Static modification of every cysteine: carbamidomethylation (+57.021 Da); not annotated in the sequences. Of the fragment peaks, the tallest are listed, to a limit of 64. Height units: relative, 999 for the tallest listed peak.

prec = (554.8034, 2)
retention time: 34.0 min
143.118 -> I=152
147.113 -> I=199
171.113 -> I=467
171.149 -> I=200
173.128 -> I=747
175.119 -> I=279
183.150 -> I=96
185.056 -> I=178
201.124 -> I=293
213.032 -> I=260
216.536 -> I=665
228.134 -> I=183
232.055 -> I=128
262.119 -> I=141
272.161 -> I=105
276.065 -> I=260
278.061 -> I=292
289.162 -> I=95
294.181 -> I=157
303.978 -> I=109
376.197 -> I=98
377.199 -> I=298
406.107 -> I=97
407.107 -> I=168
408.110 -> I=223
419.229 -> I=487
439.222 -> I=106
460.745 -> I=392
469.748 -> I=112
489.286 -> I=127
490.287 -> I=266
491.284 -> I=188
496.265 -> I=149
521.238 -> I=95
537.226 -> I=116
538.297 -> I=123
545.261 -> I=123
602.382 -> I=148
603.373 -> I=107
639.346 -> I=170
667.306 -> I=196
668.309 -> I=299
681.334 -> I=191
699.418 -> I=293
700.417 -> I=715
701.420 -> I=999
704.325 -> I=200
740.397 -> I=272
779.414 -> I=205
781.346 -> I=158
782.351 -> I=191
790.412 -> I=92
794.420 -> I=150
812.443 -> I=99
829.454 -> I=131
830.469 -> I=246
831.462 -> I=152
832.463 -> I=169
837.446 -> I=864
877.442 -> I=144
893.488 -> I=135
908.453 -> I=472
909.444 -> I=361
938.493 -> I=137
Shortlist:
1. VATPTTTVYR | 99%
PTMs: none | Chemical formula: C49H81N13O16 | Share of listed intensity explained: 24% | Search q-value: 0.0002 | From protein: Threonine--tRNA ligase 2, cytoplasmic (TARS3, A6QNM8) | Position in protein: 321-330 | Organism: Bos taurus | Observed mass: 1107.592 Da
Peak annotations:
143.118: a2
171.113: b2
175.119: y1
272.161: b3
419.229: y7(2+)
460.745: y8-H2O(2+)
469.748: y8(2+)
496.265: y9-H2O(2+)
538.297: y4
639.346: y5
740.397: y6
837.446: y7
938.493: y8
Probable co-eluting peptide: NTVIATGGYGR (2+), giving y7 681.334, y8 794.420, b9 877.442, y9 893.488

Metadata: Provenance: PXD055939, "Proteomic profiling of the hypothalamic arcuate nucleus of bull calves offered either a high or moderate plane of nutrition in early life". Organism of origin: Bos taurus. Sample details: material: hypothalamic arcuate nucleus. Protein digestion was performed with trypsin. MS2 spectra: HCD, acquired on Q Exactive HF.